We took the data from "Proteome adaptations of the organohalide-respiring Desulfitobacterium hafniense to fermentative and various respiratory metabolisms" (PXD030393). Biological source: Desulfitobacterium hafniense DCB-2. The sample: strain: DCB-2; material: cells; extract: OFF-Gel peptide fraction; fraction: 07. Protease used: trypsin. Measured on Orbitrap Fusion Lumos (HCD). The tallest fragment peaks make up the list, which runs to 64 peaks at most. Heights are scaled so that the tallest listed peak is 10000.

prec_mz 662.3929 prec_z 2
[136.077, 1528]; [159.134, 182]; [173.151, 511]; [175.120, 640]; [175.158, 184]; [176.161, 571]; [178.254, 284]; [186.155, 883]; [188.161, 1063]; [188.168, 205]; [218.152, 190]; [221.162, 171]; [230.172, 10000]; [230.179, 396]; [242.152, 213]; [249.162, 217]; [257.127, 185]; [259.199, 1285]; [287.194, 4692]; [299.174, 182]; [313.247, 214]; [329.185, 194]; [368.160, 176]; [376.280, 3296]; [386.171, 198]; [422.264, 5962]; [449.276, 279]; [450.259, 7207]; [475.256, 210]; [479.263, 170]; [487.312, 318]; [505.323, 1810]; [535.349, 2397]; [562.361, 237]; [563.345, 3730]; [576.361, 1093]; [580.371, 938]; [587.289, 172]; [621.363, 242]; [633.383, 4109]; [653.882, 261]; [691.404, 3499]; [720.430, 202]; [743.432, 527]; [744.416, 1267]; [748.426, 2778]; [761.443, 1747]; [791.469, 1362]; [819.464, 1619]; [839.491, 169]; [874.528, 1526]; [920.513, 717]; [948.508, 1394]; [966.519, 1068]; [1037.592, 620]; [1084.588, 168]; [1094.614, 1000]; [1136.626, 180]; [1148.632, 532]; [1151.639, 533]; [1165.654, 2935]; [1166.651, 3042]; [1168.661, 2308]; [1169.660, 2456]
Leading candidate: (+229.16)-GYLQGAEK(+229.16)
Probability correct: 99%
Monoisotopic mass: 1322.7600 Da; Bond coverage: 7 of 7; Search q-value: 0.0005; Neutral mass: 1322.771 Da; Specificity: one end was not made by the enzyme
Matched peaks:
ion	m/z
imm(Y)	136.077
tag ion	230.172
LQ internal	242.152
QGA internal	257.127
a1+	259.199
b1+	287.194
LQG internal	299.174
y1+	376.280
QGAE internal	386.171
a2+	422.264
b2+	450.259
y2-H2O+	487.312
y2+	505.323
a3+	535.349
b3+	563.345
y3+	576.361
y4+	633.383
parent-NH3++	653.882
b4+	691.404
a5+	720.430
y5-H2O+	743.432
y5-NH3+	744.416
b5+	748.426
y5+	761.443
a6+	791.469
b6+	819.464
y6+	874.528
a7+	920.513
b7+	948.508
y7+	1037.592